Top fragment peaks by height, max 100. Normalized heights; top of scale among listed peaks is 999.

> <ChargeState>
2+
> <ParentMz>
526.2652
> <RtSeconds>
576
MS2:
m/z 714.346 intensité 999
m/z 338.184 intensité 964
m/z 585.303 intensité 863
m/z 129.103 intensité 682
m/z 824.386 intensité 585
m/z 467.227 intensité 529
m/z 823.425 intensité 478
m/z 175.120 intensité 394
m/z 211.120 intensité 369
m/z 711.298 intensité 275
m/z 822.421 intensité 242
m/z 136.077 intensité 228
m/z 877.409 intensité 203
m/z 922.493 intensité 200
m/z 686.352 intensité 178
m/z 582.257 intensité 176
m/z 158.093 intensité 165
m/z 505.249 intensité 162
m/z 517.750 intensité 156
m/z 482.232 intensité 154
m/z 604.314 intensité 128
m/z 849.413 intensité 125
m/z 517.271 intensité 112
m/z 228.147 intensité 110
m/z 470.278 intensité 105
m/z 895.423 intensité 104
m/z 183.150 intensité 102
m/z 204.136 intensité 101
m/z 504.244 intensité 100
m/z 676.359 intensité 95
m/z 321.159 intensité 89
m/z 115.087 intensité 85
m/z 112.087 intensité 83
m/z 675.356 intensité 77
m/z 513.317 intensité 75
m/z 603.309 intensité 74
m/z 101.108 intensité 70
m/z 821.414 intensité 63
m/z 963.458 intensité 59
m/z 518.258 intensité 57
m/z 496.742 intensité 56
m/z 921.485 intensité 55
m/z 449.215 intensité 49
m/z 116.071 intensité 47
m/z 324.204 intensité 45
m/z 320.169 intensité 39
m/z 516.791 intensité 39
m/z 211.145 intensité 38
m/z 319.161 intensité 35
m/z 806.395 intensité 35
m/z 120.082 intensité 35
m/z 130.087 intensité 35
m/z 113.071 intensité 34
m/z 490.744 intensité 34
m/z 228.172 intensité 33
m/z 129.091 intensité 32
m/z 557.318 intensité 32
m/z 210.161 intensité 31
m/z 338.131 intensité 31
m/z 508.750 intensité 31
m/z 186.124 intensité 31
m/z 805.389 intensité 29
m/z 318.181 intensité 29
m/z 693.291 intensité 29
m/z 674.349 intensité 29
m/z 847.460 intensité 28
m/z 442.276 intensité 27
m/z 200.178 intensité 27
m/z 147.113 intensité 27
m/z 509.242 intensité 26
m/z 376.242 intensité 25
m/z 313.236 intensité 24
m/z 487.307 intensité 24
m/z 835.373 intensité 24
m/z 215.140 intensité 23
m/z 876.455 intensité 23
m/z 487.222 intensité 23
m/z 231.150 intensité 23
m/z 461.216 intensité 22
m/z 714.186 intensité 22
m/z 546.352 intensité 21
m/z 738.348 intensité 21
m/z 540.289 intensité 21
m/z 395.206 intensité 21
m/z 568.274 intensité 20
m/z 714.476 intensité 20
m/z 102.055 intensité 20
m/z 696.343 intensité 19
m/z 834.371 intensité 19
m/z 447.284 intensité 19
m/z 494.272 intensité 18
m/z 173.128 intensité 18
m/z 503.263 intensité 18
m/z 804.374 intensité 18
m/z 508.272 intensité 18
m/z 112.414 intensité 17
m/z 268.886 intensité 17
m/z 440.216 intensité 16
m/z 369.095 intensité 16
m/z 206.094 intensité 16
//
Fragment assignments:
175.120 → y1
338.184 → y2
467.227 → y3
582.257 → y4
711.298 → y5
824.386 → y6
490.744 → y7^2
228.147 → b2
470.278 → b4
585.303 → b5
714.346 → b6
877.409 → b7
158.093 → y1-17
321.159 → y2-17
449.215 → y3-18
693.291 → y5-18
963.458 → y7-17
482.232 → y7-17^2
211.120 → b2-17
324.204 → b3-17
568.274 → b5-17
313.236 → a3
686.352 → a6
849.413 → a7
517.750 → p-17^2
102.055 → immonium E
112.087 → immonium R-17
136.077 → immonium Y
Likeliest peptide: ARIEDEYR 99%
Molecular formula: C44H70N14O16 | Monoisotopic mass: 1050.5094 Da | Precursor mass error: +6.1 ppm | Matched intensity: 61%

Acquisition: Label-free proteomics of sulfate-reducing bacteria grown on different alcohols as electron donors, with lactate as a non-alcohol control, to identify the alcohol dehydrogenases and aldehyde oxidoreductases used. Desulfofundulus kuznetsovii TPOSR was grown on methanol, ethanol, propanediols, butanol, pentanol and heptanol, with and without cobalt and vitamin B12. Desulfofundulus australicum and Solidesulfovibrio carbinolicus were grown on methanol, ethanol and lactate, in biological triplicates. The sample: material: cells; genotype: wild type; treatment: electron donor: ethanol; dose: 20 mM; medium: sulfate basal medium with cobalt and vitamin B12; time: mid-exponential phase. The digesting enzyme was trypsin. Mass spectrometer Orbitrap Exploris 480, fragmentation HCD.